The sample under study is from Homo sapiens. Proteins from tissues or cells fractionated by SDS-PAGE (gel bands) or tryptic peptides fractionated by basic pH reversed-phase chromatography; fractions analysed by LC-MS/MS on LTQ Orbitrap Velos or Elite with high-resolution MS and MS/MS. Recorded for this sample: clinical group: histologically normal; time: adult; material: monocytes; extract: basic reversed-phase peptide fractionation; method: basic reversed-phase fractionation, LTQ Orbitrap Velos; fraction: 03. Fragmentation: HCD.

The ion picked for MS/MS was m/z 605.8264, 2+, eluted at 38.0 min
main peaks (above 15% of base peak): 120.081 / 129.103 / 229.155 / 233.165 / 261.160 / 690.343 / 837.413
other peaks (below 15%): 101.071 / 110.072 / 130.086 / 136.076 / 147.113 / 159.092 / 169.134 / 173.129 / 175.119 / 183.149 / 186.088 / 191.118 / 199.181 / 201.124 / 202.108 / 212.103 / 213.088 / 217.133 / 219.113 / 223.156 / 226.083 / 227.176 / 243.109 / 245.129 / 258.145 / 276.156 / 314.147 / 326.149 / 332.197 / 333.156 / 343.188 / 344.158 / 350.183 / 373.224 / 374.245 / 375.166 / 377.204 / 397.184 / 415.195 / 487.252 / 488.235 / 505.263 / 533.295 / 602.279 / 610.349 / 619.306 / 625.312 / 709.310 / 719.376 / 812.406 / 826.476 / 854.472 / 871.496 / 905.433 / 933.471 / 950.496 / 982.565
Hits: {"FLLFANQTEK": "confident"}
Formula: C57H87N13O16
Error: -0.9 ppm
From protein: NADH-cytochrome b5 reductase 1 (CYB5R1, Q9UHQ9)
Residues: 209-218
Protein's organism: Homo sapiens
Neutral mass: 1209.638 Da
What each peak is:
  101.071 Imm-Q
  120.081 Imm-F
  129.103 y(1)-H2O
  130.086 y(1)-NH3
  147.113 y(1)
  186.088 int AN
  191.118 int FA-CO
  199.181 int LL-CO
  219.113 int FA
  227.176 int LL
  233.165 a(2)
  243.109 int NQ
  258.145 y(2)-H2O
  261.160 b(2)
  276.156 y(2)
  314.147 int ANQ
  326.149 int NQT-H2O
  332.197 int LFA
  333.156 int FAN
  344.158 int NQT
  374.245 b(3)
  377.204 y(3)
  415.195 int ANQT
  487.252 y(4)-H2O
  488.235 y(4)-NH3
  505.263 y(4)
  602.279 y(5)-NH3
  619.306 y(5)
  690.343 y(6)
  837.413 y(7)
  933.471 y(8)-NH3
  950.496 y(8)